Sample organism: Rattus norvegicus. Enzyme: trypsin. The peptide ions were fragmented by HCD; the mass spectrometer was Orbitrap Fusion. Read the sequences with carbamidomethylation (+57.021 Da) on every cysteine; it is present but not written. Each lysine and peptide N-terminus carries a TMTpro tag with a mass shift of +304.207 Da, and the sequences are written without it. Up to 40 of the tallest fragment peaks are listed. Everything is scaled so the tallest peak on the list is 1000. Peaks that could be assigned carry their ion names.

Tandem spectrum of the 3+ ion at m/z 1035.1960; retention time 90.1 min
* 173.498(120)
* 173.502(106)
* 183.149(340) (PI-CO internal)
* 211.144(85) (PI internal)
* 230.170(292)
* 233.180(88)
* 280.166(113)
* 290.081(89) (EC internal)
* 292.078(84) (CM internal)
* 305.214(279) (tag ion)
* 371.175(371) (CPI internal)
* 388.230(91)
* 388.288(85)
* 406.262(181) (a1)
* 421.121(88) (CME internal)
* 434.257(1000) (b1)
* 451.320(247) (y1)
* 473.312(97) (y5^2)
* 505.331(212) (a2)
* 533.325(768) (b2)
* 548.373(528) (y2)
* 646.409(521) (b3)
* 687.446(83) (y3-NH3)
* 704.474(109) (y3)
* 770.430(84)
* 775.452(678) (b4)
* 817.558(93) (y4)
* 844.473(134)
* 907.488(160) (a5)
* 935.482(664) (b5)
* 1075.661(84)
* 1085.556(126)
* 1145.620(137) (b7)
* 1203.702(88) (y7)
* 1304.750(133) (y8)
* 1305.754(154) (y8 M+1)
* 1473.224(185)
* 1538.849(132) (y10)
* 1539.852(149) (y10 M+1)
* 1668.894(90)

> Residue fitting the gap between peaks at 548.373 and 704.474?
A gap of 156.101 fits arginine (R), residue mass 156.101.

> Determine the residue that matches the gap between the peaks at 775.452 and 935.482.
Peak-to-peak difference 160.030; matches cysteine (C) with carbamidomethylation, residue mass 160.031.

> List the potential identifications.
EVLECPICMESFTEEQLRPK
Estimated confidence: confident, 99%

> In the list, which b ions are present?
b1, b2, b3, b4, b5 and b7.

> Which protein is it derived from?
E3 ubiquitin-protein ligase TRIM32 (Trim32, Q66H79), residues 17 to 36.